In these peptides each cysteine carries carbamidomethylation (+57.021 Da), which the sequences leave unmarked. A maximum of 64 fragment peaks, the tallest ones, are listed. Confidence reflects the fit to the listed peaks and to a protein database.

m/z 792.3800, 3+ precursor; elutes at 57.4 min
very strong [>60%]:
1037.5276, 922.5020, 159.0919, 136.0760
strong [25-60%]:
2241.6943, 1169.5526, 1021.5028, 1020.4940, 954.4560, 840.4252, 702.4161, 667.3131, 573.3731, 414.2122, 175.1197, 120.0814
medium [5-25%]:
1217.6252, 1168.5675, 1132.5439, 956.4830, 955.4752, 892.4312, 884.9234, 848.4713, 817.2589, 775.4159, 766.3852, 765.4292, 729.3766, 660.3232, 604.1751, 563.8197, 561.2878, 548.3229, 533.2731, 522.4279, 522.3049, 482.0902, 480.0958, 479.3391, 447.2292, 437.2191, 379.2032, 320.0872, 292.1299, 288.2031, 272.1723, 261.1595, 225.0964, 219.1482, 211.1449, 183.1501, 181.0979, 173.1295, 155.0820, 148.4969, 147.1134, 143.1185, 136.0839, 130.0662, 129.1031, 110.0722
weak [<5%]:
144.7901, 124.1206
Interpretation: IYHFPAYQWMDGYETLALR selected as M+1 (85%); else something unlisted (15%)
Calculated monoisotopic mass: 2373.1252 Da
Matched intensity: 55%
Observed mass: 2374.118 Da (M+1 peak)
Assignments: 110.0722 (imm. H) | 120.0814 (imm. F) | 136.0760 (imm. Y) | 159.0919 (imm. W) | 175.1197 (y1) | 288.2031 (y2) | 292.1299 (internal-YQ) | 414.2122 (b3) | 561.2878 (b4) | 573.3731 (y5) | 702.4161 (y6) | 729.3766 (b6) | 892.4312 (b7) | 922.5020 (y8) | 1020.4940 (b8) | 1021.5028 (b8 isotope) | 1037.5276 (y9) | 1168.5675 (y10)

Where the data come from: Source species: Homo sapiens. The protease here was trypsin. Precursors were fragmented using HCD.